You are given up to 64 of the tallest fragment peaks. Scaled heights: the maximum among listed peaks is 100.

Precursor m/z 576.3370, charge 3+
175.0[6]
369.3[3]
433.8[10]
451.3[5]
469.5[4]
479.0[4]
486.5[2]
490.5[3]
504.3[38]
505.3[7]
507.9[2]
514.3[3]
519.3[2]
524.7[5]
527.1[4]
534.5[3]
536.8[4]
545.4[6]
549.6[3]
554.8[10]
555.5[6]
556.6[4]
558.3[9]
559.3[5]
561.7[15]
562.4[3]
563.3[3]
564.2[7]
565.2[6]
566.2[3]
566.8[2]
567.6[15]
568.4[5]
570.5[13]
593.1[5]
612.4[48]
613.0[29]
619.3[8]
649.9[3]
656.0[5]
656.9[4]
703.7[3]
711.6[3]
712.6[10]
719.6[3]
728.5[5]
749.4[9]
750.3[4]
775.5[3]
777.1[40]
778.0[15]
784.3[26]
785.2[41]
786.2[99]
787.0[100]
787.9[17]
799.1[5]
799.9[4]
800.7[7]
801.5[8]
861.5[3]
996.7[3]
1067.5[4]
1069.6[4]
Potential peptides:
1) (tmtpro)-K(tmtpro)ELEDSLER: 0.99
PTMs: a TMTpro tag on the N-terminus and a TMTpro tag on K1
Theoretical neutral mass: 1725.9758 Da
Explained intensity: 27%
Backbone bonds with an ion: 6 of 8
Species: Homo sapiens
Precursor neutral mass: 1725.989 Da
Stretches of unproven order: K1-E2, L3-E4
Matched peaks: y1 at 175.0, y4 at 504.3, y5 at 619.3, y7 at 861.5, b2++ at 433.8, b4++ at 554.8, b5++ at 612.4, b6++ at 656.0, b7++ at 712.6, b8++ at 777.1, p-H2O+++ at 570.5, y4 isotope at 505.3

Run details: The sample was sourced from Homo sapiens. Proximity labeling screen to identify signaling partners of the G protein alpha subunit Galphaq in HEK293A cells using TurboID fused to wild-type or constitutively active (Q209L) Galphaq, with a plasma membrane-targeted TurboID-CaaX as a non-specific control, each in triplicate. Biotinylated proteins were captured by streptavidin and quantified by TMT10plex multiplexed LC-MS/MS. Sample details: strain: HEK293A; material: cells; extract: streptavidin pulldown of biotinylated proteins; multiplexed conditions: Galphaq(Q209L)-TurboID, Galphaq(wild type)-TurboID, TurboID-CaaX control. Enzyme used for proteolysis: trypsin. MS instrument: Orbitrap Fusion | fragmentation: CID. Low-resolution MS/MS; allow 0.5 m/z on fragment masses.